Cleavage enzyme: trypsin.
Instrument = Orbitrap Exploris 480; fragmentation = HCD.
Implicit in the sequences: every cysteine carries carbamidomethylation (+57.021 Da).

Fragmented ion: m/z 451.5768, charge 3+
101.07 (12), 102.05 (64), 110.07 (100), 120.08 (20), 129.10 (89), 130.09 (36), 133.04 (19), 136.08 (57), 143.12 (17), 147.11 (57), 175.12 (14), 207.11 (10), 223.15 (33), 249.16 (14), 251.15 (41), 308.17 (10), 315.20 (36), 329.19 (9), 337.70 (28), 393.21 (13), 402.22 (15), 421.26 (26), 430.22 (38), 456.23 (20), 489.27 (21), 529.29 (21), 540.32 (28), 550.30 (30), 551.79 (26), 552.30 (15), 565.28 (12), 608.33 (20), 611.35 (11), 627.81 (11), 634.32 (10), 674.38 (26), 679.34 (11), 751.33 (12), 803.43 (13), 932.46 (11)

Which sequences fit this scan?
* HLGIEEGKDQVK (very strong, 99%)

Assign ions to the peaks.
101.07 is imm Q, 102.05 is imm E, 110.07 is imm H, 129.10 is y(1)-18, 130.09 is y(1)-17, 147.11 is y(1), 223.15 is a(2), 251.15 is b(2), 308.17 is b(3), 329.19 is y(6)-17^2, 337.70 is y(6)^2, 393.21 is y(7)-18^2, 421.26 is b(4), 489.27 is y(4), 550.30 is b(5), 551.79 is y(10)^2, 608.33 is y(11)^2, 674.38 is y(6), 679.34 is b(6), 803.43 is y(7), 932.46 is y(8)